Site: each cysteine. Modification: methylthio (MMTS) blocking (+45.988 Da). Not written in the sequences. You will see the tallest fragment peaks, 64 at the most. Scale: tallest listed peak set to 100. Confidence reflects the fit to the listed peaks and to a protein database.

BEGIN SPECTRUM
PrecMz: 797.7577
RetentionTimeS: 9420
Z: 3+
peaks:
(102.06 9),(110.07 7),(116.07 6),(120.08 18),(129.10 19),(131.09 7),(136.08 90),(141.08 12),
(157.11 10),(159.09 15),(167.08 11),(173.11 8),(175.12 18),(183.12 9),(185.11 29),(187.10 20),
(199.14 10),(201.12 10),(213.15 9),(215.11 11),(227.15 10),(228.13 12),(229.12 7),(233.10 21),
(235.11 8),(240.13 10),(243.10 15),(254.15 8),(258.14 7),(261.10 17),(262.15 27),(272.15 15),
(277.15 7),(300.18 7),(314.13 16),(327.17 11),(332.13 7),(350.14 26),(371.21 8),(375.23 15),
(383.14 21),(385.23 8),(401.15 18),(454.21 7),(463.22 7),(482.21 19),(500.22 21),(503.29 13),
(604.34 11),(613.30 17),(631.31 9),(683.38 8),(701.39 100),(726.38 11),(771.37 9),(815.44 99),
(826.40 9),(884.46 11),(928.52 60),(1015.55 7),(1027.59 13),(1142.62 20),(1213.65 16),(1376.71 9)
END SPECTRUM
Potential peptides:
1. EMASVLLSALYADVINPTQISR (99%)
Calculated monoisotopic mass: 2390.2515 Da; Precursor mass error: -0.1 ppm; Backbone bonds with an ion: 14 of 21; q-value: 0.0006; Protein match: MI domain-containing protein (KY290_020160, A0ABQ7VIY4); Measured neutral mass: 2390.251 Da; Residues whose order the peaks leave open: E1-A3, S4-L6, L7-L10
Peaks accounted for: y1 = 175.12, y2 = 262.15, y3 = 375.23, y4 = 503.29, y5 = 604.34, y6 = 701.39, y7 = 815.44, y8 = 928.52, y9 = 1027.59, y10 = 1142.62, y11 = 1213.65, y12 = 1376.71, b3 = 332.13, b6 = 631.31, b10 = 1015.55, y1-H2O = 157.11, y6-H2O = 683.38, b4-H2O = 401.15, b5-H2O = 500.22, b6-H2O = 613.30, b7-H2O = 726.38, b9-H2O = 884.46, a1 = 102.06, a2 = 233.10, internal IN = 228.13, internal YA = 235.11, internal LY = 277.15, internal LYAD = 463.22, imm(Y) = 136.08

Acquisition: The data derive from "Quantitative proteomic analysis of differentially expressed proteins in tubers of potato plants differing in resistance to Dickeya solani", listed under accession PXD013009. The biological material was derived from Solanum tuberosum. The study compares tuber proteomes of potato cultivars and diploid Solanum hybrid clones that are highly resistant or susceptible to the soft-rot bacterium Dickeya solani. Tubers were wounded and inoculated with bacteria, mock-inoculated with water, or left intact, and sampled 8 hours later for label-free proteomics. Sample conditions: material: tuber tissue. The proteins underwent trypsin digestion. Acquisition instrument: Q Exactive.